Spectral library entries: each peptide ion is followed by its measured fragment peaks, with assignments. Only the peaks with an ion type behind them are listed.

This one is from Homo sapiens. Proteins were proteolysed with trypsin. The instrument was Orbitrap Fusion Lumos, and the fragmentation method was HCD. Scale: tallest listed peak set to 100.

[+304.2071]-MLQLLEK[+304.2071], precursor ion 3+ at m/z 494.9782
peak 677.3972 I=100 (b3)
peak 580.3624 I=66 (y2)
peak 436.2547 I=59 (b1)
peak 549.3389 I=59 (b2)
peak 451.3198 I=44 (y1)
peak 790.4813 I=30 (b4)
peak 693.4464 I=22 (y3)
peak 562.3518 I=13 (y2-18)
peak 649.4026 I=12 (a3)
peak 305.2139 I=8 (cleaved tag)
peak 762.4866 I=7 (a4)
peak 806.5302 I=6 (y4)
peak 408.2597 I=6 (a1)
peak 281.6792 I=5 (y2-18^2+)
peak 215.1385 I=4 (internal LE-28)
peak 521.3441 I=4 (a2)
peak 242.1494 I=3 (internal LQ)
peak 773.4549 I=3 (b4-17)
peak 243.1334 I=2 (internal LE)
peak 226.1631 I=2 (y1^2+)
Assignment confidence: firm, 99%